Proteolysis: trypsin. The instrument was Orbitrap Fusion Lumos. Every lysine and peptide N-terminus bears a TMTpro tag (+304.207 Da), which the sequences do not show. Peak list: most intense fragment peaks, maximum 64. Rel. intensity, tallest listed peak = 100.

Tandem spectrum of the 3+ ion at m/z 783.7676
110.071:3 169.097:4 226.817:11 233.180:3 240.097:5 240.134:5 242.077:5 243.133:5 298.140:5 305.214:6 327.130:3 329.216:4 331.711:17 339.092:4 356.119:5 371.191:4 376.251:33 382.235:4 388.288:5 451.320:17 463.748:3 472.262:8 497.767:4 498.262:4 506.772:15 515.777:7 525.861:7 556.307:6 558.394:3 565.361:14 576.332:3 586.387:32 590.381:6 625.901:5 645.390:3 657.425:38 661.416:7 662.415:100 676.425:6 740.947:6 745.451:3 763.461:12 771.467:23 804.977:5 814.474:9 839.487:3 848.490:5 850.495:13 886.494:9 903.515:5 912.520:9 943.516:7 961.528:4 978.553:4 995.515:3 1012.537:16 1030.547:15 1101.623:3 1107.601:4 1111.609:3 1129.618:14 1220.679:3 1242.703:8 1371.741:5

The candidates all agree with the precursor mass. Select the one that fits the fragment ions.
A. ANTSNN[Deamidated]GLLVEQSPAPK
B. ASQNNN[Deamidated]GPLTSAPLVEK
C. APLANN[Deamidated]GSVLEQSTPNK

Candidate C, APLANN[Deamidated]GSVLEQSTPNK. Series b and y, matched ions: 2 for A, 2 for B and 20 for C.

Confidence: 99%
Annotated peaks: 243.133: int LE, 305.214: intact tag, 331.711: y3^2, 371.191: int LEQ, 376.251: b1, 382.235: y4^2, 451.320: y1, 558.394: a3, 565.361: y2, 586.387: b3, 645.390: y3-NH3, 657.425: b4, 662.415: y3, 745.451: y4-H2O, 763.461: y4, 771.467: b5, 850.495: y5, 886.494: b6, 943.516: b7, 961.528: y6-NH3, 978.553: y6, 1012.537: b8-H2O, 1030.547: b8, 1101.623: a9, 1107.601: y7, 1111.609: b9-H2O, 1129.618: b9, 1220.679: y8, 1242.703: b10, 1371.741: b11